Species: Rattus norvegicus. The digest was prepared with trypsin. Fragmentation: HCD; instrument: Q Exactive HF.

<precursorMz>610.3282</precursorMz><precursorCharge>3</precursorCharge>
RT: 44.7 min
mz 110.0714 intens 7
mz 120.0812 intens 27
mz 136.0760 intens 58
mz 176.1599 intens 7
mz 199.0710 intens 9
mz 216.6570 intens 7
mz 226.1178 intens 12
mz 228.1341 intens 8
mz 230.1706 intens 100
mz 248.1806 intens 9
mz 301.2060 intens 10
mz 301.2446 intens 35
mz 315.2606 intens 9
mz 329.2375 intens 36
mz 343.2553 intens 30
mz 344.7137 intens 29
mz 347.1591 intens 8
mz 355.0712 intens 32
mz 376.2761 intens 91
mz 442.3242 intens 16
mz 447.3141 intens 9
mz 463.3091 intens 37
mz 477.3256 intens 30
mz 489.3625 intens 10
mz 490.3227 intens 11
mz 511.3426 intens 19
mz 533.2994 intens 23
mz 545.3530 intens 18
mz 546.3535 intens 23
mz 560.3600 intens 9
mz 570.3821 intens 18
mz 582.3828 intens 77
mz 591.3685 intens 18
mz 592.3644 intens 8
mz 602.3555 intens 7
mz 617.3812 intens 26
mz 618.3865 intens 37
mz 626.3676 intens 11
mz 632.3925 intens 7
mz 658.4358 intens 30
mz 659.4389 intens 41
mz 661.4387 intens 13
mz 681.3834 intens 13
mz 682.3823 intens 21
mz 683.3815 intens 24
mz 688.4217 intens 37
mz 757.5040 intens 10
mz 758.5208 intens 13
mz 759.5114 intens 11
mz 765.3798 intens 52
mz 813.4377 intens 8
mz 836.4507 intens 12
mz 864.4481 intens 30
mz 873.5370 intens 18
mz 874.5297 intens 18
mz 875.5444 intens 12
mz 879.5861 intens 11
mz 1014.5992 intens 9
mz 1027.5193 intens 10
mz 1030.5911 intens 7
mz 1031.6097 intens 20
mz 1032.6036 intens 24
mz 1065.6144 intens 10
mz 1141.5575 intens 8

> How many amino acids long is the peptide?
11 residues long.

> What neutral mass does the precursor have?
1827.963 Da, obtained as 3 × (m/z − 1.00728).

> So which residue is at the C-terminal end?
K, that is, lysine.

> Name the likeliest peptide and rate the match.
{"(+229.16)-LFC(+57.02)DVYNPQSK(+229.16)": 0.99}

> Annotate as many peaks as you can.
376.2761 is y1, 463.3091 is y2, 591.3685 is y3, 688.4217 is y4, 344.7137 is y4++, 343.2553 is b1, 490.3227 is b2, 765.3798 is b4, 864.4481 is b5, 1027.5193 is b6, 1141.5575 is b7, 315.2606 is a1, 836.4507 is a5, 120.0812 is imm F, 136.0760 is imm Y, 230.1706 is intact tag

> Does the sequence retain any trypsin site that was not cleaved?
No site was missed.